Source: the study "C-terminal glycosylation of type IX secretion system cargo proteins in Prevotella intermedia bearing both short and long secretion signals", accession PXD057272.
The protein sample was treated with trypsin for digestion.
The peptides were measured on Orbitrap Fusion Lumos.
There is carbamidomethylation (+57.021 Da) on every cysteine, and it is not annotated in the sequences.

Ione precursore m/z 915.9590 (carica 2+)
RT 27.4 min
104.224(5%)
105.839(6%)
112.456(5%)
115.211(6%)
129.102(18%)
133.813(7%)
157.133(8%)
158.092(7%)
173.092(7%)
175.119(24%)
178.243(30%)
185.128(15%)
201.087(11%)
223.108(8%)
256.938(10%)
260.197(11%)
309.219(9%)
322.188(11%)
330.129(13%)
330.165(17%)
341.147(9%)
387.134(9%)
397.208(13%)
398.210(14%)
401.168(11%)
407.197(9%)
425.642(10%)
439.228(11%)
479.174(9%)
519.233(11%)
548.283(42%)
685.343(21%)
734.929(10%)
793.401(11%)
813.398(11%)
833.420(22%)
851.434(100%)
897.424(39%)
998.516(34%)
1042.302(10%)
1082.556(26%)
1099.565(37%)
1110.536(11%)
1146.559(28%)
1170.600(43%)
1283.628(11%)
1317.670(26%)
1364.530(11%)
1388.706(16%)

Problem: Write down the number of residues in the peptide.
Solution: Number of residues: 16.

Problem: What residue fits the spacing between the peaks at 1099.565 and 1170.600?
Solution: Difference 71.035, in line with alanine (A) (residue mass 71.037).

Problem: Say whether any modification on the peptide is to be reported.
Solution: None to report.

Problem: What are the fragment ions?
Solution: [(175.119, "y1 +R"), (322.188, "y2 +F"), (548.283, "y4 +PE"), (685.343, "y5 +H"), (813.398, "y6 +Q"), (998.516, "y8 +GK"), (1099.565, "y9 +T"), (1170.600, "y10 +A"), (1317.670, "y11 +F"), (1388.706, "y12 +A"), (185.128, "b2 +IA"), (1283.628, "b12"), (158.092, "y1-NH3"), (157.133, "a2"), (173.092, "int AT"), (201.087, "int AE"), (330.129, "int AEE"), (401.168, "int AEEA")]

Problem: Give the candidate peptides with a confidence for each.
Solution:
1. IAEEAFATGKQHPEFR	99%

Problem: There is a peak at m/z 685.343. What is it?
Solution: What appears at m/z 685.343 is y5, namely the last 5 residues (HPEFR), charge 1+.

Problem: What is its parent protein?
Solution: Large ribosomal subunit protein bL19 (rplS, A0A0S3UJ76), residues 6 to 21.

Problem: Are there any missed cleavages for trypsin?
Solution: Count: 1. Location: after K10.

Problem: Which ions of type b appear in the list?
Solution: b2 and b12.